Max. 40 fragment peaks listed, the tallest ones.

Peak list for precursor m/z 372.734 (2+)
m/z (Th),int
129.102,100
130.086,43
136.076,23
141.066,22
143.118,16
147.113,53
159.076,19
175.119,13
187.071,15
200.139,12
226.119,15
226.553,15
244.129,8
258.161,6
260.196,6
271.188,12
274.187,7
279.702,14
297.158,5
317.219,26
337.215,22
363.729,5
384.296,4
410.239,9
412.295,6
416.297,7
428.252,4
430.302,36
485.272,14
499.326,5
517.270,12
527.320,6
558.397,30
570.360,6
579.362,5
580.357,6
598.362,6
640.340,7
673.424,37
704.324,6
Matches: {"ADKLGIK": 0.99}
PTMs: none
Calculated mass: 743.4541 Da
Share of listed intensity explained: 72%
Cleavages seen: 6 of 6
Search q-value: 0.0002
Protein match: Dihydrolipoyl dehydrogenase (Ferpe_0825, H9UBP8)
Protein positions: 65-71
Species: Fervidobacterium pennivorans
Fragment matches: 147.113 is y1 | 260.196 is y2 | 317.219 is y3 | 430.302 is y4 | 558.397 is y5 | 279.702 is y5++ | 673.424 is y6 | 337.215 is y6++ | 187.071 is b2 | 428.252 is b4 | 485.272 is b5 | 598.362 is b6 | 129.102 is y1-H2O | 130.086 is y1-NH3 | 412.295 is y4-H2O | 271.188 is y5-NH3++ | 297.158 is b3-H2O | 410.239 is b4-H2O | 159.076 is a2 | 570.360 is a6 | 363.729 is precursor-H2O++ | 244.129 is int(DK)

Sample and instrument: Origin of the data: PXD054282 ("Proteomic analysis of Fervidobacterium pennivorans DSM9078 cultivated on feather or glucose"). Organism of origin: Fervidobacterium pennivorans DSM 9078. Experimental condition: strain: DSM 9078; genome: CP003260. Digestion enzyme: trypsin. The mass spectrometer was Orbitrap Exploris 480.